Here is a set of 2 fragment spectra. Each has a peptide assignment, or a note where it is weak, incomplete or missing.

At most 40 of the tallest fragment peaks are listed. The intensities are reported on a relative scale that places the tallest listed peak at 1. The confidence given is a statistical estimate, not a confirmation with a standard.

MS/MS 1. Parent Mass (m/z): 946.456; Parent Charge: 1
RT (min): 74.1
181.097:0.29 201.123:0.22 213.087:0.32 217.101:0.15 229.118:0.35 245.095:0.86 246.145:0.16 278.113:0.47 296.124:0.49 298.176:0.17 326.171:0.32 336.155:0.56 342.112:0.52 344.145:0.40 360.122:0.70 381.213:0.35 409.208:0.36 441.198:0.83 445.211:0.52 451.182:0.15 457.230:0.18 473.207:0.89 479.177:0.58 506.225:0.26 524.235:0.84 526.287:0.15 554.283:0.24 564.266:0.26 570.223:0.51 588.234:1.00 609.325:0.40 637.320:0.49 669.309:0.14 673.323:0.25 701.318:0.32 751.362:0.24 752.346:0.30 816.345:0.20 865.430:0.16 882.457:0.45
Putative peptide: M[+15.9949]PDIDLNL
Probability correct: 0.50
Close rivals: M[+15.9949]PDLDLNL (0.50)
Fragment assignments for the first candidate:
ion	m/z
y2+	246.145
b2+	245.095
b3+	360.122
b4+	473.207
b5+	588.234
b6+	701.318
y4-NH3+	457.230
b2-CH4SO+	181.097
b3-CH4SO+	296.124
b4-CH4SO+	409.208
b5-CH4SO+	524.235
b5-H2O+	570.223
b6-CH4SO+	637.320
b7-CH4SO+	751.362
a2+	217.101
a4+	445.211
a6+	673.323
precursor-CH4SO+	882.457
internal PDI	326.171
internal DID	344.145
internal PDID	441.198
internal PDIDL	554.283

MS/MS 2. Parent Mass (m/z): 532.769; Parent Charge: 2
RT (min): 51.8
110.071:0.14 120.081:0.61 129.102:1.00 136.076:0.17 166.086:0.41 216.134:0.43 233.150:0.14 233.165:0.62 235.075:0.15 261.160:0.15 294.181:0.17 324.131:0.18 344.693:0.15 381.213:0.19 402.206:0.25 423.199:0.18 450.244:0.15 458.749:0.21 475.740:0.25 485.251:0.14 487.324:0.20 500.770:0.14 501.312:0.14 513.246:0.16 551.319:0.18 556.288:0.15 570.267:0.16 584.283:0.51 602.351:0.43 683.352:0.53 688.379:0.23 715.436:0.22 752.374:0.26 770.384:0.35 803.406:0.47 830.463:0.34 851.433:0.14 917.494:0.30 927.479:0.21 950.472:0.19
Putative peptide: M[+15.9949]SDIDLNLK
Probability correct: 0.99
Fragment assignments:
ion	m/z
y4+	487.324
y5+	602.351
y6+	715.436
y7+	830.463
y8+	917.494
b2+	235.075
y1-H2O+	129.102
y8-H2O++	450.244
precursor-CH4SO++	500.770
Looks chimeric with: LFDHAVSKF (2+, m/z 532.28): y1+ 166.086, b2+ 261.160, y2+ 294.181, y3+ 381.213, b4+ 513.246, y5+ 551.319, b5+ 584.283, b6+ 683.352, y6+ 688.379, b7+ 770.384, y7+ 803.406, y8+ 950.472

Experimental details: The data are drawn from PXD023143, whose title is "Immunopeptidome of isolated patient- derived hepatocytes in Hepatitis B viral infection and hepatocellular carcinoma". Organism(s): Homo sapiens. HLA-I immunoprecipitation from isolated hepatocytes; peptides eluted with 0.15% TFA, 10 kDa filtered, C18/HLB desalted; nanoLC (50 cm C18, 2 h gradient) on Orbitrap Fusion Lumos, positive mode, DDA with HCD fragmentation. Sample conditions: extract: HLA-I bound peptides (immunoprecipitation). No protease was added before measurement. Peptides were fragmented with HCD and the spectra were recorded on Orbitrap Fusion Lumos.